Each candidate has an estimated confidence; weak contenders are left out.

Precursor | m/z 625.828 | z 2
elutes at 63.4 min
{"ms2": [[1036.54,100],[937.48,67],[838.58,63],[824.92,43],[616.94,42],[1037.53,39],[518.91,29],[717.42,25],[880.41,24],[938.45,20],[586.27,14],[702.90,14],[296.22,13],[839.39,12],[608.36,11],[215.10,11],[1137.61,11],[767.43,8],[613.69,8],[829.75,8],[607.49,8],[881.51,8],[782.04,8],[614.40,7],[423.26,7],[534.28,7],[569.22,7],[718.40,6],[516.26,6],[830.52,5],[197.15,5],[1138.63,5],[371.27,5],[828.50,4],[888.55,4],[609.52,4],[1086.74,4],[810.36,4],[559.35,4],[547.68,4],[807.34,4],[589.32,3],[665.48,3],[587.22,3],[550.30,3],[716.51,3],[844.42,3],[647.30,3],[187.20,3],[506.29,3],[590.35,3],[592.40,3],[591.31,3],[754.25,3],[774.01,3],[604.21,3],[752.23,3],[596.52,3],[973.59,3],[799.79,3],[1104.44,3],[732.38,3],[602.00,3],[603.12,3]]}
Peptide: ITVGYMYYLK (0.99)
Formula: C61H91N11O15S; Intensity explained: 64%; Source protein: DNA-directed RNA polymerase subunit beta (rpoB, Q18CF1); Protein positions: 1043-1052; Taxon: Clostridioides difficile
Peaks accounted for: {"423.26": "y(3)", "586.27": "y(4)", "717.42": "y(5)", "880.41": "y(6)", "937.48": "y(7)", "1036.54": "y(8)", "518.91": "y(8)^2", "1137.61": "y(9)", "215.10": "b(2)", "371.27": "b(4)", "534.28": "b(5)", "665.48": "b(6)", "828.50": "b(7)", "1104.44": "b(9)", "197.15": "b(2)-H2O", "296.22": "b(3)-H2O", "516.26": "b(5)-H2O", "647.30": "b(6)-H2O", "810.36": "b(7)-H2O", "973.59": "b(8)-H2O", "187.20": "a(2)", "506.29": "a(5)", "616.94": "precursor-H2O^2", "587.22": "y(4) iso1", "718.40": "y(5) iso1", "881.51": "y(6) iso1", "938.45": "y(7) iso1", "1037.53": "y(8) iso1", "1138.63": "y(9) iso1"}

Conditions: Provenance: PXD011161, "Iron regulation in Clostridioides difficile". The sample comes from Clostridioides difficile 050-P50-2011. Sample conditions: material: cells (cytoplasmic proteome); genotype: wild type; treatment: low iron; dose: 0.2 µM iron; time: exponential growth phase; medium: Clostridium difficile minimal medium (CDMM). For digestion, trypsin was used. Spectra were recorded on LTQ Orbitrap Elite using CID fragmentation. Fragment tolerance: 0.5 m/z.